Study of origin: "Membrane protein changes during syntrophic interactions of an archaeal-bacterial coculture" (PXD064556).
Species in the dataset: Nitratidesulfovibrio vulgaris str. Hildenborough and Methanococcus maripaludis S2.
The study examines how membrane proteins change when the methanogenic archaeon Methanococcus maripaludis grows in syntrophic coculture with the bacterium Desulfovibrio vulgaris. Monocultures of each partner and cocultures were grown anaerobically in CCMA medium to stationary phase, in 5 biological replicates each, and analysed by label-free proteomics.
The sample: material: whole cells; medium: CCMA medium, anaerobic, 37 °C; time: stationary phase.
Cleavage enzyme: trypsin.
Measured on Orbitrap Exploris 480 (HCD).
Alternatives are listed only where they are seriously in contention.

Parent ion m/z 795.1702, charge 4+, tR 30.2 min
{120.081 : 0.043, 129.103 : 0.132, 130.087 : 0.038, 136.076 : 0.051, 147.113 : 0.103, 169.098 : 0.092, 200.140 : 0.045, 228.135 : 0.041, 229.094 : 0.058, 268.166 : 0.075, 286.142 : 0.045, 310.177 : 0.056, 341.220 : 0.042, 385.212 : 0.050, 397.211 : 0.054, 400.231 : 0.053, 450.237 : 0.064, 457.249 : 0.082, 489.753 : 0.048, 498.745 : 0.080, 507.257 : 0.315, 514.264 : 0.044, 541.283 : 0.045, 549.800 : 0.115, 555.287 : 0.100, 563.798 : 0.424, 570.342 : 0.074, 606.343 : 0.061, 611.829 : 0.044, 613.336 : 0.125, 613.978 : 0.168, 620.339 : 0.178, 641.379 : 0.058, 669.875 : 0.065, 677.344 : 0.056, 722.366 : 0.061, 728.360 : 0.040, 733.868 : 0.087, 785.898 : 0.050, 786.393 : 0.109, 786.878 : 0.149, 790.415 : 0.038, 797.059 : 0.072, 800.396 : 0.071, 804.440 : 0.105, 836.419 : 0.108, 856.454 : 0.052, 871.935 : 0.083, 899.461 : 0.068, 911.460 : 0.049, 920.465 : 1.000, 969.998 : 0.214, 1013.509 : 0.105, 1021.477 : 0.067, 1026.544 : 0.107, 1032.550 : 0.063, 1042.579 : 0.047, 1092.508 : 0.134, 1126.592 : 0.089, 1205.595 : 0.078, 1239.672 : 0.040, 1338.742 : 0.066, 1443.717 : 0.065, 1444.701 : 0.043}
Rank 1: RKDPSSEVNIIVPAVESGQESVKDGVFYK (almost certain)
Elemental formula: C140H225N37O47
Precursor mass error: +5.1 ppm
Share of listed intensity explained: 76%
Backbone bonds with an ion: 17 of 28
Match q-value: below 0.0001
Species: Nitratidesulfovibrio vulgaris
Precursor neutral mass: 3176.652 Da
What each peak is: immonium F (120.08), y1-H2O (129.10), y1-NH3 (130.09), immonium Y (136.08), y1 (147.11), internal PA (169.10), internal NI-CO (200.14), internal NI (228.14), internal VPA (268.17), y2 (310.18), internal NII (341.22), internal PAVE (397.21), b3 (400.23), b8^2 (450.24), y3 (457.25), b9-NH3^2 (498.75), b9^2 (507.26), b10-NH3^2 (555.29), b10^2 (563.80), b11-NH3^2 (611.83), y5 (613.34), y17^3 (613.98), b11^2 (620.34), b12^2 (669.88), y13^2 (722.37), y6 (728.36), y14^2 (786.88), b7 (800.40), y15^2 (836.42), y7 (856.45), y16^2 (871.94), b8 (899.46), y17-H2O^2 (911.46), y17^2 (920.47), y18^2 (970.00), b9 (1013.51), y19^2 (1026.54), b10 (1126.59), b11 (1239.67), b12 (1338.74), y13 (1443.72)
Probably co-isolated: IGDVLAEELSTDEAK, 2+, precursor 795.40. Ions: b3 (286.14), b4 (385.21), y9 (1021.48), y10 (1092.51), y11 (1205.60)